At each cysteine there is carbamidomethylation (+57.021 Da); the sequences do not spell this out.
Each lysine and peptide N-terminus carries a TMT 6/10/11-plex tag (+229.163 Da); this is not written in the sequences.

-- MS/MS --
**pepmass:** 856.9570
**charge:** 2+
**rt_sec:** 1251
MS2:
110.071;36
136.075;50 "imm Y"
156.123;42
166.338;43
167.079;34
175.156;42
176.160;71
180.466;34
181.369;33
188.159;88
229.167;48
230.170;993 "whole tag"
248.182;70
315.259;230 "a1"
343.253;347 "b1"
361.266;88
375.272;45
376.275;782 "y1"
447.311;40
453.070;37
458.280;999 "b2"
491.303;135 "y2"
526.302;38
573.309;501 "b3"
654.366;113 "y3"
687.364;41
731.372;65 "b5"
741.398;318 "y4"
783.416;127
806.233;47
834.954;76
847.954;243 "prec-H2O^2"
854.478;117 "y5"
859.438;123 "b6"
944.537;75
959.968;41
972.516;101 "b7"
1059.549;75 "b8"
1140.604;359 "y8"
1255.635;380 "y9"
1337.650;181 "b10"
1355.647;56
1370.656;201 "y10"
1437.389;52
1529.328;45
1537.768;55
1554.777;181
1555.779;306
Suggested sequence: LN[+0.9840]DGTQISYDK
ID confidence: 99%
Other candidates: none
Chemical formula: C69[13C]8H123N15[15N]2O26; Calculated mass: 1711.9034 Da; Error: -2.3 ppm; Matched intensity: 77%; Cleavages seen: 9 of 10; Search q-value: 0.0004; Neutral mass: 1711.899 Da

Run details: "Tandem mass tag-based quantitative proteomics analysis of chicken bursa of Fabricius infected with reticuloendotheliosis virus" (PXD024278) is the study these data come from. The origin of the sample is Gallus gallus. Proteins were subjected to digestion with trypsin. Instrument: Q Exactive Plus, HCD.